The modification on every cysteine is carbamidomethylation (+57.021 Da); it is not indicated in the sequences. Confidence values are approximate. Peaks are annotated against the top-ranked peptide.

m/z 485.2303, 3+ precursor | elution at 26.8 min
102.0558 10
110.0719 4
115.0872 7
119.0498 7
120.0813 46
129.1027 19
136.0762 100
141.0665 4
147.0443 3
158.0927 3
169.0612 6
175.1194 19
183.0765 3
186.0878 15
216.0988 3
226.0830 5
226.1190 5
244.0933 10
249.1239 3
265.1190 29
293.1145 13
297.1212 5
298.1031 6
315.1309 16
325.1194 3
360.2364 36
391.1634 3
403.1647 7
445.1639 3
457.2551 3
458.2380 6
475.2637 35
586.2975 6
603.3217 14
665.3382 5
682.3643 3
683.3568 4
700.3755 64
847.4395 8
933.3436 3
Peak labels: 102.0558 is Imm-E, 120.0813 is Imm-F, 136.0762 is Imm-Y, 158.0927 is y1-17, 175.1194 is y1, 186.0878 is int AN, 216.0988 is int NE-28, 226.0830 is int NE-18, 226.1190 is int PQ, 244.0933 is int NE, 265.1190 is a2, 293.1145 is b2, 297.1212 is int EAN-18, 315.1309 is int EAN, 360.2364 is y3, 391.1634 is int NEF, 457.2551 is y4-18, 458.2380 is y4-17, 475.2637 is y4, 586.2975 is y5-17, 603.3217 is y5, 700.3755 is y6, 847.4395 is y7
Rank 1: YEANEFPQN(+0.98)GKR (95%)
PTMs: deamidation on N9
Theoretical neutral mass: 1452.6634 Da
Error: +3.9 ppm
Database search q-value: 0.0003
From protein: NAD nucleotidase (nadN, A0AAE6ISJ6)
Position in protein: 497-508
Observed mass: 1452.669 Da

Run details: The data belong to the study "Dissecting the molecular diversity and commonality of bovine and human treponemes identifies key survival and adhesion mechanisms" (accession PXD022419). Experimental condition: material: cell pellet. Digestion enzyme: trypsin. Instrument = Q Exactive.